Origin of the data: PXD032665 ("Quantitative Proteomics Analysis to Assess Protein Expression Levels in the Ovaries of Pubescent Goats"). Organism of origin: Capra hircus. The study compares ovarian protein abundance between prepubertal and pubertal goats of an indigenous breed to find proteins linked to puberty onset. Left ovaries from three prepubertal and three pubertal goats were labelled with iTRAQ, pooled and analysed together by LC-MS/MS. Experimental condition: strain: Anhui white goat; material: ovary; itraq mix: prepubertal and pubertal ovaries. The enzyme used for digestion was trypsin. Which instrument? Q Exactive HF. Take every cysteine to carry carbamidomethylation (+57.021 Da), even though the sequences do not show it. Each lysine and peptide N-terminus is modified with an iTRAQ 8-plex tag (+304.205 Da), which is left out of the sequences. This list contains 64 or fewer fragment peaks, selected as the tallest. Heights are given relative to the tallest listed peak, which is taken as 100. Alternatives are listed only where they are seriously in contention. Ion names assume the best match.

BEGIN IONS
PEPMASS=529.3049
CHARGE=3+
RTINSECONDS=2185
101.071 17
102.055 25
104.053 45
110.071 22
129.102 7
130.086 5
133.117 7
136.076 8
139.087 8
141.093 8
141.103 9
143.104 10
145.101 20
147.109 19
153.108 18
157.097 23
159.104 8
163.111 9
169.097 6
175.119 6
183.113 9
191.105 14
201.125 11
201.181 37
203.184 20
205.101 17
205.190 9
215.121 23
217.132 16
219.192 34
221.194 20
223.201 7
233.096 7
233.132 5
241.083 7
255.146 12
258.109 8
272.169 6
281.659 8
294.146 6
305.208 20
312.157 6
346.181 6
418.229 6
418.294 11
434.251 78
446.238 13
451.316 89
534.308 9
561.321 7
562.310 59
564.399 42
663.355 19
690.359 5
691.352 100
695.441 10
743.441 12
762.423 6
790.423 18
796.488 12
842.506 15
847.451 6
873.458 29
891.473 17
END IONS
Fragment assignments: 101.07 [imm. Q] | 102.06 [imm. E] | 104.05 [imm. M] | 205.10 [internal-TM-CO] | 233.10 [internal-TM] | 258.11 [internal-QE] | 434.25 [b1] | 451.32 [y1] | 562.31 [b2] | 564.40 [y2] | 663.36 [a3] | 691.35 [b3] | 695.44 [y3] | 762.42 [a4] | 790.42 [b4] | 796.49 [y4] | 873.46 [b5-H2O] | 891.47 [b5]
Interpretation: EQEVTMLK
Certainty: 0.99
Modified residues: only the fixed ones
Precursor mass error: -4.9 ppm
Matched intensity: 52%
Bonds covered: 7 of 7
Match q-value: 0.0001
Observed mass: 1584.893 Da